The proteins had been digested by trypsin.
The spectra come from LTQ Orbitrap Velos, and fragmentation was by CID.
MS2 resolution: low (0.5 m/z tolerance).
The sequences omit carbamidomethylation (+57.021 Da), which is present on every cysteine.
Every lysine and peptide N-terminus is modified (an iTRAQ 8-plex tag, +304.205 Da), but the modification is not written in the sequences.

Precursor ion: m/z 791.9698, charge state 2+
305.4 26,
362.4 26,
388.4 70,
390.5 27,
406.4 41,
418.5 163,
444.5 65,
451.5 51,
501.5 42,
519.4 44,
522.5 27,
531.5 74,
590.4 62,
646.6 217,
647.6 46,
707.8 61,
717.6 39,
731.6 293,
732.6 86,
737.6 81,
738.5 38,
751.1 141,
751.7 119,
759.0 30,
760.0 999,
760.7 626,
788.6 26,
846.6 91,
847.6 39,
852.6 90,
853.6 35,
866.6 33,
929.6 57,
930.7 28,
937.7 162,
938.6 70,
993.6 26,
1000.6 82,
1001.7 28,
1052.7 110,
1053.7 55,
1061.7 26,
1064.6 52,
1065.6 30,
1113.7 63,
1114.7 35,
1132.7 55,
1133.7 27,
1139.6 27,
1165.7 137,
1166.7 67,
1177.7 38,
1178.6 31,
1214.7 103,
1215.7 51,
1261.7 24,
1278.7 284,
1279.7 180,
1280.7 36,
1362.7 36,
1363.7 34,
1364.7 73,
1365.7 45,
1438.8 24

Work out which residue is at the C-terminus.
Lysine (K)

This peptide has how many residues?
Residue count: 9.

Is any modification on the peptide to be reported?
No, none to report.

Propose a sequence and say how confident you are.
1) LIDAETNAK | 90%

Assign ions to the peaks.
mz,ion
390.5,a1
418.5,b1
451.5,y1
522.5,y2
531.5,b2
646.6,b3
647.6,b3 M+1
717.6,b4
737.6,y4
738.5,y4 M+1
846.6,b5
847.6,b5 M+1
866.6,y5
929.6,b6-18
930.7,b6-18 M+1
937.7,y6
938.6,y6 M+1
1052.7,y7
1053.7,y7 M+1
1061.7,b7
1132.7,b8
1133.7,b8 M+1
1165.7,y8
1166.7,y8 M+1

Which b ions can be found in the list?
b1, b2, b3, b4, b5, b7 and b8.